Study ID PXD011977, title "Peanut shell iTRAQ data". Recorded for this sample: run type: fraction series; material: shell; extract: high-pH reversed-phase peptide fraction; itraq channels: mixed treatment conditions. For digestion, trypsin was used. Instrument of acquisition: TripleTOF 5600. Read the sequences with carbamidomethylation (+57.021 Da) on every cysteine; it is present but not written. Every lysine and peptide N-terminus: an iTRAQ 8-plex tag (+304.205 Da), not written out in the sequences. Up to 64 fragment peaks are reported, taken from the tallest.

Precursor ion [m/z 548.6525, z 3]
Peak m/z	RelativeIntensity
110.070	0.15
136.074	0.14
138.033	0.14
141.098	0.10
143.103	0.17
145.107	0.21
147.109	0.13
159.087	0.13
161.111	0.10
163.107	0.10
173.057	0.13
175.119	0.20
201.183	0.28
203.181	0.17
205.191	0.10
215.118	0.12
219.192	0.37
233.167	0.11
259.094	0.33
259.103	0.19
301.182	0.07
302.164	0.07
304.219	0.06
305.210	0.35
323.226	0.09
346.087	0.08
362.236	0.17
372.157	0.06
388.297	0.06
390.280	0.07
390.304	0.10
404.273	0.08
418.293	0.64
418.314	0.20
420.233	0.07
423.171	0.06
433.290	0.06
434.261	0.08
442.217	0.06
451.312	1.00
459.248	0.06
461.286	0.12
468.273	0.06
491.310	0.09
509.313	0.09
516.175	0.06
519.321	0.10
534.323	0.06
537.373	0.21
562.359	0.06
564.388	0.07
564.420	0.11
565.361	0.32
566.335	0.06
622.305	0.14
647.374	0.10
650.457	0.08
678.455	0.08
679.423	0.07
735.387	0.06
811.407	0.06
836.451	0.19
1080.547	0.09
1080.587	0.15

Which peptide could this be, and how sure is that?
LFLGDDDIK (99%)

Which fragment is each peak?
305.21 [intact tag]; 346.09 [DDD internal]; 390.30 [a1]; 418.29 [b1]; 451.31 [y1]; 537.37 [a2]; 564.39 [y2]; 565.36 [b2]; 650.46 [a3]; 678.46 [b3]; 679.42 [y3]; 1080.55 [b7]

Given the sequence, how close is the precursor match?
A theoretical m/z of 548.6537 puts the error at -2.1 ppm.

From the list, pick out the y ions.
y1, y2 and y3.

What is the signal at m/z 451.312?
m/z: 451.312 | Ion: y1 | Description: the last residue (K), charge 1+